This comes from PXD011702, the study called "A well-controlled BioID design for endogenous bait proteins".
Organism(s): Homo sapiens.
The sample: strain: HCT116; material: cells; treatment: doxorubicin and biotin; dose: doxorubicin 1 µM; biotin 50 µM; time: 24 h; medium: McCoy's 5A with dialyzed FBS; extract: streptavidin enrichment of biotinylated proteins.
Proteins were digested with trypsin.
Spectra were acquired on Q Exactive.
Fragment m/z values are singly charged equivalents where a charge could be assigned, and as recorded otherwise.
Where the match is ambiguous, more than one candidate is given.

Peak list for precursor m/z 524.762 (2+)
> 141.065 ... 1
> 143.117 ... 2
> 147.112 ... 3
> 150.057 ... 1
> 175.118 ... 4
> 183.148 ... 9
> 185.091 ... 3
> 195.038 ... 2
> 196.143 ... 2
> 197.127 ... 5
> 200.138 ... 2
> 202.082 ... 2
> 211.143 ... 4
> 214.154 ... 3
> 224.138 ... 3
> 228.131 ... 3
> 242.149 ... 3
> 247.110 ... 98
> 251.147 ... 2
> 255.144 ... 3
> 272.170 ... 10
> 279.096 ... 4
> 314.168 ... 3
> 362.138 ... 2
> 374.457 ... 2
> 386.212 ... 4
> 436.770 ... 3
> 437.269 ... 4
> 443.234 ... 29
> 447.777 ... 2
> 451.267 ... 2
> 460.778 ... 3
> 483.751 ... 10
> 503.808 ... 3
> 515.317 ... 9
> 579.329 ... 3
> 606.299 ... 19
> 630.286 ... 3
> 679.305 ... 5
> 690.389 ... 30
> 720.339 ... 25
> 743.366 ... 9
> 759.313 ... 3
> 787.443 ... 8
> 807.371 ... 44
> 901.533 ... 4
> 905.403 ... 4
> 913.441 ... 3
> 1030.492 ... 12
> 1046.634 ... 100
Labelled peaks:
175.12: y1
214.15: a3
224.14: b3-H2O
242.15: b3
255.14: y2-NH3
272.17: y2
386.21: y3
443.23: y4
720.34: y6
807.37: y7
Candidates, best first:
#1 AGLSNYGNPR (confidence 99%)
Modifications: none; Calculated mass: 1047.5098 Da; Explained intensity: 25%; Protein: Glucose-6-phosphate exchanger SLC37A4 (SLC37A4, O43826); Location: 291-300; Protein's organism: Homo sapiens; Precursor neutral mass: 1047.509 Da